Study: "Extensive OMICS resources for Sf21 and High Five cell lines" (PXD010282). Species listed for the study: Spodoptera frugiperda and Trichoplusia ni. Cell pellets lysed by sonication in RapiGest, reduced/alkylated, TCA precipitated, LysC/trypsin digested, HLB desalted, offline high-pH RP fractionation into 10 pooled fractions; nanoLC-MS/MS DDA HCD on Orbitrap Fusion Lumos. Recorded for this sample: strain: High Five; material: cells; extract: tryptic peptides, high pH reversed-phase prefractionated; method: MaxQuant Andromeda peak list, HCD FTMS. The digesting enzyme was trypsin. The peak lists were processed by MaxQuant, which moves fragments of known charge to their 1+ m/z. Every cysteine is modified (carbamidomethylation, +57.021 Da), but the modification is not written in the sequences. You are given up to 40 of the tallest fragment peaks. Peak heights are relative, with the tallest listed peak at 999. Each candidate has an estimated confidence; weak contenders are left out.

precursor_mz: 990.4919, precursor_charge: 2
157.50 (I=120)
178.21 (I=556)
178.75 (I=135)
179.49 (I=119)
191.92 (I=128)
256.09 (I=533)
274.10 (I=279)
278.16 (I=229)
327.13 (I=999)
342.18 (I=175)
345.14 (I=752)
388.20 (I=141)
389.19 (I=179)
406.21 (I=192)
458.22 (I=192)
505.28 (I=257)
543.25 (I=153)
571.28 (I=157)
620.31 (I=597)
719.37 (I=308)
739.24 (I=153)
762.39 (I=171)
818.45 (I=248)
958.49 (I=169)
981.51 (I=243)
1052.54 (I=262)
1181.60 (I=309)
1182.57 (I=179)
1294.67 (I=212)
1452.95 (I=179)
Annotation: 327.13 (b3-18); 345.14 (b3); 620.31 (y5); 256.09 (b2-18); 1181.60 (y10); 719.37 (y6); 274.10 (b2); 1052.54 (y9); 505.28 (y4); 818.45 (y7); 981.51 (y8); 278.16 (y2); 1294.67 (y11); 406.21 (y3); 458.22 (b4); 389.19 (y3-17); 342.18 (int(LNN)); 388.20 (y3-18)
Assignment: [+43.0058]-ETALNNLEAYVVDVQMK (probable, 90%)
Chemical formula: C85H138N22O30S; Calculated mass: 1978.9670 Da; Precursor mass error: +1.1 ppm; Share of listed intensity explained: 73%; Bond coverage: 13 of 16; Observed mass: 1978.969 Da; Order not fixed by the main ion series: E1-T2, M16-K17